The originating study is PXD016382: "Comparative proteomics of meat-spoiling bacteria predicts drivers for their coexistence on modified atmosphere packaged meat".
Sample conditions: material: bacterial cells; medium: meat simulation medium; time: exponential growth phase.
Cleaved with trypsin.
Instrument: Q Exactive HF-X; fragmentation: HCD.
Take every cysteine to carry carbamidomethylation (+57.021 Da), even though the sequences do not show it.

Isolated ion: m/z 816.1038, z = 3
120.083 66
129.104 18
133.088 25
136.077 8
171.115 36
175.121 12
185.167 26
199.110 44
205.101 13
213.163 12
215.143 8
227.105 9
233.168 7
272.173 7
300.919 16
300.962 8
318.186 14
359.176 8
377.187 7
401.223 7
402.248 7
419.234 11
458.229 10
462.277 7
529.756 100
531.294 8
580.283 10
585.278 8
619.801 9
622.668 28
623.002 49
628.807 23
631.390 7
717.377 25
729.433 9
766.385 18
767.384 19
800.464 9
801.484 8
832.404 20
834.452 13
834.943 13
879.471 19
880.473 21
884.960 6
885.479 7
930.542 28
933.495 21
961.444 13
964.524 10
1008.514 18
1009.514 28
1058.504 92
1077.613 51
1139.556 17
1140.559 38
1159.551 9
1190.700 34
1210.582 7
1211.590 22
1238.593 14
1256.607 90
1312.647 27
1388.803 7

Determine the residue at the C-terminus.
R (arginine).

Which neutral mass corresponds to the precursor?
It is 2445.290 Da, since (m/z − 1.00728) × 3 gives that value.

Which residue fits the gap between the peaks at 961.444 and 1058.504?
That is a gap of 97.060, so it matches proline (P) (residue mass 97.053).

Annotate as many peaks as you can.
175.121,y1
402.248,y3
531.294,y4
717.377,y5
832.404,y6
961.444,y7
1058.504,y8
529.756,y8^2
1159.551,y9
580.283,y9^2
1256.607,y10
628.807,y10^2
631.390,b5
930.542,b8
1077.613,b9
1190.700,b10
1388.803,b12
1238.593,y10-H2O
619.801,y10-H2O^2
171.115,GI internal
199.110,PT internal
227.105,PE internal
120.083,imm. F

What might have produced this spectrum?
IKELFEGIFIPTPEDWENLR, 99%
Probably mixed in: FGITAMEITDEVFR, charge 2, m/z 814.91; its peaks: b2 205.101, b3 318.186, b4 419.234, y6 766.385, y7 879.471, y8 1008.514, y9 1139.556